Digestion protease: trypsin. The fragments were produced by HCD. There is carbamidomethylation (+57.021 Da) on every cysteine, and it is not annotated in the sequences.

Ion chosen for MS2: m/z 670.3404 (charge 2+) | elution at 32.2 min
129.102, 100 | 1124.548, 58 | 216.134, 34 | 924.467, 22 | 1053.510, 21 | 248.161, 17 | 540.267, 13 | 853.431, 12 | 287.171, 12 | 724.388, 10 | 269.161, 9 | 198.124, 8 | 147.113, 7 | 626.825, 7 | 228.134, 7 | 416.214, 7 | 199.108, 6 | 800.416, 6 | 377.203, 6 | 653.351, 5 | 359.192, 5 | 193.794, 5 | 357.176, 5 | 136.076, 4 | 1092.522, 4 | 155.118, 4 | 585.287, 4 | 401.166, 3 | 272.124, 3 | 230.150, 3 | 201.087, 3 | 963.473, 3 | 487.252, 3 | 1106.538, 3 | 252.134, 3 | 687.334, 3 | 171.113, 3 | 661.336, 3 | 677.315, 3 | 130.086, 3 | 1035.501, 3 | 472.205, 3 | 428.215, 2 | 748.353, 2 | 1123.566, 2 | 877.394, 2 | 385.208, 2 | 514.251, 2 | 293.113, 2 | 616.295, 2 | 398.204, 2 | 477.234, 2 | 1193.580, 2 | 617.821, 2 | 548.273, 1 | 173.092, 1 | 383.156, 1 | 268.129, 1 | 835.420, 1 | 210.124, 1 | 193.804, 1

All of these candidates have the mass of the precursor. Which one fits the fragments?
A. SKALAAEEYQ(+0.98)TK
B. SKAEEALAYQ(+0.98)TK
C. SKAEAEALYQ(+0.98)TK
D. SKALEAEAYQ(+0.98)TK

Candidate C.

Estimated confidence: near certain, 99%
Labelled peaks: 129.10 is y1-18; 1124.55 is y10; 216.13 is b2; 924.47 is y8; 1053.51 is y9; 248.16 is y2; 540.27 is y4; 853.43 is y7; 287.17 is b3; 724.39 is y6; 269.16 is b3-18; 198.12 is b2-18; 147.11 is y1; 626.83 is y11^2; 416.21 is b4; 199.11 is b2-17; 800.42 is b8; 377.20 is y3; 653.35 is y5; 359.19 is y3-18; 136.08 is immonium Y; 1092.52 is b10; 401.17 is internal AEAE; 272.12 is internal AEA; 230.15 is y2-18; 201.09 is internal AE; 963.47 is b9; 487.25 is b5; 1106.54 is y10-18; 687.33 is b7; 661.34 is precursor-18^2; 130.09 is y1-17; 1035.50 is y9-18; 385.21 is internal AEAL; 293.11 is internal YQ(+0.98); 616.30 is b6; 398.20 is b4-18; 477.23 is internal EALY; 617.82 is y11-18^2; 173.09 is internal AE-28; 835.42 is y7-18